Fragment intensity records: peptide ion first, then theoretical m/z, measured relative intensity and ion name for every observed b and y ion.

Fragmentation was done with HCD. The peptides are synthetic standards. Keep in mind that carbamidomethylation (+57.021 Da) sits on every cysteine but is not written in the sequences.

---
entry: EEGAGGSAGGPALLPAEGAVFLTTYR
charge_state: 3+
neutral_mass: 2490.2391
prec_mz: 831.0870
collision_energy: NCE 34
mz: [175.119, 316.114, 338.182, 387.151, 439.230, 540.278, 653.362, 659.263, 662.848, 773.306, 800.430, 899.499, 941.396, 970.536, 1027.557, 1054.480, 1156.600, 1167.564, 1227.637, 1324.690, 1437.774]
intensity: [25, 1, 4, 3, 10, 20, 20, 3, 16, 13, 41, 28, 19, 11, 48, 14, 26, 17, 20, 100, 4]
annotation: ["y1", "b3", "y2", "b4", "y3", "y4", "y5", "b8", "y12 2+", "b10", "y6", "y7", "b12", "y8", "y9", "b13", "y10", "b14", "y11", "y12", "y13"]

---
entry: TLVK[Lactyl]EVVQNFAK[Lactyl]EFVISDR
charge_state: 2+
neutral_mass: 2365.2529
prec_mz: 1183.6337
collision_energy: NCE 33
mz: [175.119, 215.139, 290.146, 314.207, 377.178, 490.262, 514.324, 589.330, 643.366, 736.399, 742.435, 865.441, 1065.557, 1136.595, 1283.663, 1397.706, 1525.765, 1624.833, 1723.901, 1852.944]
intensity: [100, 70, 9, 33, 97, 77, 36, 35, 44, 51, 30, 54, 44, 64, 63, 91, 99, 99, 59, 33]
annotation: ["y1", "b2", "y2", "b3", "y3", "y4", "b4", "y5", "b5", "y6", "b6", "y7", "y8", "y9", "y10", "y11", "y12", "y13", "y14", "y15"]

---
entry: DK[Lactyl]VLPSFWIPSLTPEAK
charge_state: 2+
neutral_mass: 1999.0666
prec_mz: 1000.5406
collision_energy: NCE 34
mz: [147.113, 218.150, 316.150, 415.219, 444.245, 528.303, 545.293, 658.377, 712.388, 745.409, 793.435, 842.462, 955.546, 1141.625, 1288.694, 1375.726, 1472.778, 1585.862]
intensity: [4, 8, 100, 78, 31, 5, 11, 3, 1, 2, 1, 75, 13, 8, 4, 3, 33, 2]
annotation: ["y1", "y2", "b2", "b3", "y4", "b4", "y5", "y6", "b6", "y7", "y14 2+", "y8", "y9", "y10", "y11", "y12", "y13", "y14"]

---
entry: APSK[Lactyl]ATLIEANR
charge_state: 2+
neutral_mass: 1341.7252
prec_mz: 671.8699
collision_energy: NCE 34
mz: [169.097, 175.119, 256.129, 289.162, 360.199, 456.245, 489.242, 527.282, 602.326, 636.351, 715.410, 816.457, 887.495, 1087.611, 1174.643]
intensity: [21, 61, 10, 7, 17, 26, 21, 8, 34, 25, 32, 80, 100, 24, 60]
annotation: ["b2", "y1", "b3", "y2", "y3", "b4", "y4", "b5", "y5", "y11 2+", "y6", "y7", "y8", "y9", "y10"]

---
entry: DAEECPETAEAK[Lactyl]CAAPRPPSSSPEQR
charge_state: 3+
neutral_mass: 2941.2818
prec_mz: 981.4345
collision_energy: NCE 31
mz: [175.119, 187.071, 303.178, 316.114, 432.220, 444.215, 445.157, 529.273, 570.791, 616.305, 619.318, 654.836, 690.355, 887.422, 970.468, 979.915, 984.474, 1121.032, 1140.576, 1169.558, 1539.733]
intensity: [23, 98, 42, 88, 24, 10, 100, 8, 1, 8, 51, 5, 16, 7, 3, 7, 13, 2, 4, 11, 2]
annotation: ["y1", "b2", "y2", "b3", "y3", "y8 2+", "b4", "y4", "y10 2+", "y5", "y11 2+", "y12 2+", "y13 2+", "y8", "y17 2+", "b17 2+", "y9", "y20 2+", "y10", "y21 2+", "y14"]

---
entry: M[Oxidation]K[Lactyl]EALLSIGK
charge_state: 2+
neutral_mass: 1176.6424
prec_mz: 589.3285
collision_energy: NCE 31
mz: [147.113, 204.134, 317.218, 331.165, 348.159, 404.250, 431.223, 477.201, 515.811, 517.334, 548.238, 630.419, 661.323, 701.456, 830.498, 861.439, 1030.614]
intensity: [75, 100, 36, 9, 46, 72, 20, 25, 9, 29, 15, 14, 23, 54, 52, 4, 5]
annotation: ["y1", "y2", "y3", "b5 2+", "b2", "y4", "b7 2+", "b3", "y9 2+", "y5", "b4", "y6", "b5", "y7", "y8", "b7", "y9"]